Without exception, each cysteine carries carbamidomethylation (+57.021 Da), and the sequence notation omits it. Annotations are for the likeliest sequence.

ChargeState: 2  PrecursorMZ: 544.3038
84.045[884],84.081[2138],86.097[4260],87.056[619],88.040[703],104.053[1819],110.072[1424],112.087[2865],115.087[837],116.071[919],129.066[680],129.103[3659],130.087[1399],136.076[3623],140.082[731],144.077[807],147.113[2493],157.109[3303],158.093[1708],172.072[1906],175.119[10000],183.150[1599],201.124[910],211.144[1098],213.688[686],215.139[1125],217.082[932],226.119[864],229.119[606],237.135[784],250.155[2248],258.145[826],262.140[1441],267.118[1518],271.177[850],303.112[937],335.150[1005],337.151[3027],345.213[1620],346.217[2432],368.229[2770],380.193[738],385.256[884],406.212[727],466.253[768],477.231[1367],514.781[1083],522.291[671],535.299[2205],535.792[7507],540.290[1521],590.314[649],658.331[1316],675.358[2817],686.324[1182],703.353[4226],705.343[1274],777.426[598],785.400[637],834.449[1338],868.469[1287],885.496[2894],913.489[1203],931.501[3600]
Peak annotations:
175.119  y1
385.256  y3
777.426  y7
834.449  y8
931.501  y9
466.253  y9 2+
540.290  b6
703.353  b7
913.489  b9
157.109  y1-H2O
158.093  y1-NH3
271.177  y2-NH3
368.229  y3-NH3
237.135  b2-NH3
686.324  b7-NH3
675.358  a7
885.496  a9
535.299  parent-H2O 2+
535.792  parent-NH3 2+
129.066  int(GA)
183.150  int(PL-CO)
211.144  int(PL)
86.097  imm. L/I
112.087  imm. R-NH3
136.076  imm. Y
Rank 1: RPGTGAYPLR (confidence 99%)
Molecular formula: C48H78N16O13; Monoisotopic mass: 1086.5934 Da; Mass error: -0.3 ppm; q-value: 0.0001; Organism: Staphylococcus aureus; Residues whose order the peaks leave open: T4-A6, P8-L9

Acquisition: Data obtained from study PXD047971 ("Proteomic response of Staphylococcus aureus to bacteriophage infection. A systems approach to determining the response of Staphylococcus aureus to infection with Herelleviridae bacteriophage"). The material is from Staphylococcus aureus. Digestion was done with trypsin. The spectra were recorded on Q Exactive HF.